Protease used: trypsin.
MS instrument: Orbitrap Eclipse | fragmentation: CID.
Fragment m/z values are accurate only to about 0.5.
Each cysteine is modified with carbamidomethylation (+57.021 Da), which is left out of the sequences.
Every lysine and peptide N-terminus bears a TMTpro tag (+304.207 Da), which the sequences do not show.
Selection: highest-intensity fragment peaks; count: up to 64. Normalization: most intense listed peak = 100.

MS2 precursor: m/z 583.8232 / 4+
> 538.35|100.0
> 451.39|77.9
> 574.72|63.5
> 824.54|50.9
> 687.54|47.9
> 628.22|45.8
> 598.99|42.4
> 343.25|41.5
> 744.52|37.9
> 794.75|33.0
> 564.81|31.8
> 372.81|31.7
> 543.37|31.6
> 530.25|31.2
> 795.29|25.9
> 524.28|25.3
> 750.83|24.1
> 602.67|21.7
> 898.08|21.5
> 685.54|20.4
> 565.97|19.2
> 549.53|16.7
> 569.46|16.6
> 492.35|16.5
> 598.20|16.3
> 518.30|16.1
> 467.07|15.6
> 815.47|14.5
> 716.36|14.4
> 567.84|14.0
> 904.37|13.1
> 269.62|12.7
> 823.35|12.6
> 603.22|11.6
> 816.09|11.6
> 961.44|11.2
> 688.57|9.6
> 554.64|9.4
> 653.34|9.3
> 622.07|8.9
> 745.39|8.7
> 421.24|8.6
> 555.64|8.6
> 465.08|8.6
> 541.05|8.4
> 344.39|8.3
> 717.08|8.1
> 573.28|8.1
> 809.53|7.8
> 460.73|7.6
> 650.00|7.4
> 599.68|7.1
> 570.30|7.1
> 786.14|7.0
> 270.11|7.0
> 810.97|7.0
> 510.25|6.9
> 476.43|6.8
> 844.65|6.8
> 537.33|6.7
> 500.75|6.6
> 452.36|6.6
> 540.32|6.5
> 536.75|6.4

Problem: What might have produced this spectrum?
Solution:
  IGVIGPWTCDPFFSK | 0.99

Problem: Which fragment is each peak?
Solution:
343.25	y3 2+
451.39	y1
452.36	y1 13C
538.35	y2
564.81	b8 2+
653.34	y8 2+
685.54	y3
687.54	b4
688.57	b4 13C
744.52	b5
745.39	b5 13C
786.14	y10-H2O 2+
794.75	y10 2+
815.47	y4-NH3 or b12-H2O 2+
823.35	y11 2+
824.54	b12 2+
898.08	b13 2+